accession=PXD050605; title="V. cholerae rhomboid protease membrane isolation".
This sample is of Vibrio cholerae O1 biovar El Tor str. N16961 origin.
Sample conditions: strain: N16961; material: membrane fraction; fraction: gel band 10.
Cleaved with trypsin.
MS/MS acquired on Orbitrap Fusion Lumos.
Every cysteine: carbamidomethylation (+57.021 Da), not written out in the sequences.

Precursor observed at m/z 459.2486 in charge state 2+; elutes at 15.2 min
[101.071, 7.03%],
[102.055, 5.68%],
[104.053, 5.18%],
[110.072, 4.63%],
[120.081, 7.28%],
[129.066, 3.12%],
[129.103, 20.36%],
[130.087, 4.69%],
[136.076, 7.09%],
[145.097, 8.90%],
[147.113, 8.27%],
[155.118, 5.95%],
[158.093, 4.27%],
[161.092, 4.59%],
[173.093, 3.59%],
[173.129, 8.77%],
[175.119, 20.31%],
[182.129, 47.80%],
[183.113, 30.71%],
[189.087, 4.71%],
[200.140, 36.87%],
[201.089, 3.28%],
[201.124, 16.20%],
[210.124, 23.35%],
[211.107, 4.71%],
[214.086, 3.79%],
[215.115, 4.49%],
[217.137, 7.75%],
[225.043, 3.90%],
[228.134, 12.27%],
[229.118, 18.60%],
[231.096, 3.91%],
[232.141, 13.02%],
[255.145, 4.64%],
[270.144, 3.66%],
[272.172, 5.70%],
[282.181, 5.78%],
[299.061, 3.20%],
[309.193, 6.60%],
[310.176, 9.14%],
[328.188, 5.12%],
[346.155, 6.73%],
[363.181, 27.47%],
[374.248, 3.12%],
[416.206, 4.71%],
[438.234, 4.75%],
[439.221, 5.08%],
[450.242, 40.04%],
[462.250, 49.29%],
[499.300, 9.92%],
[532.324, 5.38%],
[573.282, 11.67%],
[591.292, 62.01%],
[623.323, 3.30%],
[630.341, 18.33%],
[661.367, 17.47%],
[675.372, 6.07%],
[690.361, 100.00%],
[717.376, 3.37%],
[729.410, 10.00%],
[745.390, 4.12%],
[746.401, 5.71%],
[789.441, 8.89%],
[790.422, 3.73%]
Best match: QVVEVMGR [high, 99%]
Mods: none
Theoretical neutral mass: 916.4800 Da
Precursor error: +2.8 ppm
Matched intensity: 61%
Cleavages seen: 6 of 7
Source protein: Methyl-accepting chemotaxis protein (VC_A1034, Q9KKR7)
Position in protein: 565-572
Observed mass: 916.483 Da
Labelled peaks:
175.119: y1
232.141: y2
363.181: y3
462.250: y4
591.292: y5
690.361: y6
228.134: b2
158.093: y1-NH3
215.115: y2-NH3
346.155: y3-NH3
573.282: y5-H2O
210.124: b2-H2O
211.107: b2-NH3
309.193: b3-H2O
310.176: b3-NH3
438.234: b4-H2O
439.221: b4-NH3
101.071: a1
200.140: a2
450.242: p-H2O^2
201.124: int VE-CO
229.118: int VE
328.188: int VVE
102.055: Imm-E
104.053: Imm-M